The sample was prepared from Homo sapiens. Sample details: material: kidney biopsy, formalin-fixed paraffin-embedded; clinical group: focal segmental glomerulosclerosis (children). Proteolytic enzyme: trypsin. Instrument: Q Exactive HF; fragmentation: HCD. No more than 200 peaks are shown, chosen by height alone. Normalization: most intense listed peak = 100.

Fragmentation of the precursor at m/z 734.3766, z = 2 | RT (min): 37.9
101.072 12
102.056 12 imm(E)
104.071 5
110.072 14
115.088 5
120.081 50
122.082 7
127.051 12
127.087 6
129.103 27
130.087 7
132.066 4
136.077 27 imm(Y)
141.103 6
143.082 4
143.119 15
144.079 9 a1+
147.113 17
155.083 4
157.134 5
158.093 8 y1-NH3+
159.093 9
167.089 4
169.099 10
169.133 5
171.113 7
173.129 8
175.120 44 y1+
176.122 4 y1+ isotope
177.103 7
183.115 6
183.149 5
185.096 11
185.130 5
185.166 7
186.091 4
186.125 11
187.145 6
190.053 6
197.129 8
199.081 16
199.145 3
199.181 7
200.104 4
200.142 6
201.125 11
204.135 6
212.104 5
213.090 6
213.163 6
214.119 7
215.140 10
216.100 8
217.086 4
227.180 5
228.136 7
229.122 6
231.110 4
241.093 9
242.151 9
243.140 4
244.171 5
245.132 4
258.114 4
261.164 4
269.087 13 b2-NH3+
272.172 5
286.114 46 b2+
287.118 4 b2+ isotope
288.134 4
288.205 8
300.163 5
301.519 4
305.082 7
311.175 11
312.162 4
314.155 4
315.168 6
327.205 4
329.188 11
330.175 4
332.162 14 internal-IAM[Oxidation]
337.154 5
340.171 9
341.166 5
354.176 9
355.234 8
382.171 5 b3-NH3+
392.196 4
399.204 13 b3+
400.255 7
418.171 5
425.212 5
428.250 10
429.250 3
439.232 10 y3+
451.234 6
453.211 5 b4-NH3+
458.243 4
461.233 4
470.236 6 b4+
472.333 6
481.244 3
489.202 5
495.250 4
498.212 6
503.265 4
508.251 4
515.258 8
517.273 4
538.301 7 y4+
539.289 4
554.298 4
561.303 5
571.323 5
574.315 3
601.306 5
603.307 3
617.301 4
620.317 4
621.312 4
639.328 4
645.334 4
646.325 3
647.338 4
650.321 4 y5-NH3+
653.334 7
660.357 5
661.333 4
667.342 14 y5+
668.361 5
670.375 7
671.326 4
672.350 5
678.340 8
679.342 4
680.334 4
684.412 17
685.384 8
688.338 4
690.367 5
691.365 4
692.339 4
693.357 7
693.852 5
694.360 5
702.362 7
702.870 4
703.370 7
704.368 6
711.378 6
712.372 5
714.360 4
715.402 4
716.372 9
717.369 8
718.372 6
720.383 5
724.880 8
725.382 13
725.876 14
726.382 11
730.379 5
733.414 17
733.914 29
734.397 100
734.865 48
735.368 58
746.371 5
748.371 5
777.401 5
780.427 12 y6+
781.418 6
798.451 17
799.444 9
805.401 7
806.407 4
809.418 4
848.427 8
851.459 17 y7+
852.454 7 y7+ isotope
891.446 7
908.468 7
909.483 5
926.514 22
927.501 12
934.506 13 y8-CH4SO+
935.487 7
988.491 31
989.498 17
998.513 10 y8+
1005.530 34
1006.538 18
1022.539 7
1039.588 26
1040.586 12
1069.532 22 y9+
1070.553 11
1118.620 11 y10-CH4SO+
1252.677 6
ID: [Carbamidomethyl]-NNIAM[Oxidation]ALEVTYR
Match confidence: 75%